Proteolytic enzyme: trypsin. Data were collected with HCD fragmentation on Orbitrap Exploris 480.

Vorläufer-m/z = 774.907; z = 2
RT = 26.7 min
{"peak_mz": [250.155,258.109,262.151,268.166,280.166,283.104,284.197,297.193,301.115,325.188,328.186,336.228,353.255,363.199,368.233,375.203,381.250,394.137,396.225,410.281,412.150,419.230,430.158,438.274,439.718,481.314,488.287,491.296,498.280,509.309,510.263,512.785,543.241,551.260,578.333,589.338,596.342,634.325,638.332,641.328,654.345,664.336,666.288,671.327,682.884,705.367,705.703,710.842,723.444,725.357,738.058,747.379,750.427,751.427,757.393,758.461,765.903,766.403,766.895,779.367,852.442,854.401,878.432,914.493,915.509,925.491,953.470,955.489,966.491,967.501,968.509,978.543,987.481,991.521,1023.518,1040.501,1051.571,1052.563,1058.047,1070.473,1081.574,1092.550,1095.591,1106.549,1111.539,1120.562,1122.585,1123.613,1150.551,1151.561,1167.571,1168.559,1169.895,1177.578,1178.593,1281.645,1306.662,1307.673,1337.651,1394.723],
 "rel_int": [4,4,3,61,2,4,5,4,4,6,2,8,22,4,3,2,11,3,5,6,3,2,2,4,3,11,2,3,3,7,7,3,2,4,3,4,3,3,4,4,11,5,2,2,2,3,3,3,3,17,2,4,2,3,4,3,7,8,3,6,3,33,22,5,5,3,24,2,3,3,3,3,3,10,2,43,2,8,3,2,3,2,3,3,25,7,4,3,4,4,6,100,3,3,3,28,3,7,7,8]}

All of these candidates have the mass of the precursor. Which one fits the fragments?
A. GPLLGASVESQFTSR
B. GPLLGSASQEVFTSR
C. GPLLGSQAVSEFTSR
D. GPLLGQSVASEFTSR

Choose A, GPLLGASVESQFTSR.

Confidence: 0.99
Explained peaks: {"y11": 1168.56, "b3": 268.17, "y9": 1040.50, "y7": 854.40, "y12": 1281.65, "y10": 1111.54, "y8": 953.47, "a4": 353.26, "y6": 725.36, "a6": 481.31, "b4": 381.25, "p-18(2+) 13C": 766.40, "y13": 1394.72, "b6": 509.31, "y4": 510.26, "p-18(2+)": 765.90, "internal-LLG": 284.20, "y5": 638.33, "y11-18 13C": 1151.56, "y12(2+)": 641.33, "y11-18": 1150.55, "y3": 363.20, "b3-18": 250.16, "b5": 438.27, "b7-18": 578.33, "y2": 262.15, "b6-18": 491.30, "b7": 596.34}